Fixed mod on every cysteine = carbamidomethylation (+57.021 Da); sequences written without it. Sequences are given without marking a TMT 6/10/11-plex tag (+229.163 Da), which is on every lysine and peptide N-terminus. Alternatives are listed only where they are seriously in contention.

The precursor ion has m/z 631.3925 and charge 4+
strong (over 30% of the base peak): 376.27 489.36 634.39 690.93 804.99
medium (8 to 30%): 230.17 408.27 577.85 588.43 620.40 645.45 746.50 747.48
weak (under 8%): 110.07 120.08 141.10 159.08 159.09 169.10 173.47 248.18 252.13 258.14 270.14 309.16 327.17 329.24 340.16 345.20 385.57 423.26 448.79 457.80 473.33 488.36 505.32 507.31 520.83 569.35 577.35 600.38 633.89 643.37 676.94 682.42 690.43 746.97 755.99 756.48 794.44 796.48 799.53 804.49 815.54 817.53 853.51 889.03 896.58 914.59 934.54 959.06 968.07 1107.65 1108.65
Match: DIKPQNLLLDPATGVLK 99%
Calculated monoisotopic mass: 2521.5452 Da
Share of listed intensity explained: 83%
Cleavages seen: 14 of 16
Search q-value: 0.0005
Order not shown by the fragments: I2-K3, P4-Q5
Assigned peaks:
376.27: y1 +K
489.36: y2 +L
588.43: y3 +V
645.45: y4 +G
746.50: y5 +T
817.53: y6 +A
914.59: y7 +P
457.80: y7++
345.20: b1 +D
815.54: b3 +IK
408.27: b3++
520.83: b5++ +PQ
577.85: b6++ +N
634.39: b7++ +L
690.93: b8++ +L
747.48: b9++ +L
804.99: b10++ +D
853.51: b11++ +P
889.03: b12++ +A
968.07: b14++ +TG
799.53: y6-H2O
896.58: y7-H2O
448.79: y7-H2O++
682.42: b8-NH3++
796.48: b10-NH3++
959.06: b14-H2O++
141.10: PA-CO internal
159.08: TG internal
169.10: PA internal
252.13: PAT-H2O internal
258.14: TGV internal
270.14: PAT internal
327.17: PATG internal
340.16: PQN internal
230.17: tag ion

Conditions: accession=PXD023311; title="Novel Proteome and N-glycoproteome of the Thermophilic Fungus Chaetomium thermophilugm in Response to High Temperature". Material from Thermochaetoides thermophila was analysed. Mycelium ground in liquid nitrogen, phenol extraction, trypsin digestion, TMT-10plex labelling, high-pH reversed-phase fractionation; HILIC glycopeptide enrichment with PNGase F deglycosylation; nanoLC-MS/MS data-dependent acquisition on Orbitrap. Sample conditions: strain: CGMCC 3.17990; material: mycelium; medium: CCM medium; time: 3 days growth; temperature: 30, 50 and 55 °C mixed in one TMT set; fraction: 16. Digestion: trypsin. Which instrument and fragmentation? Q Exactive Plus and HCD.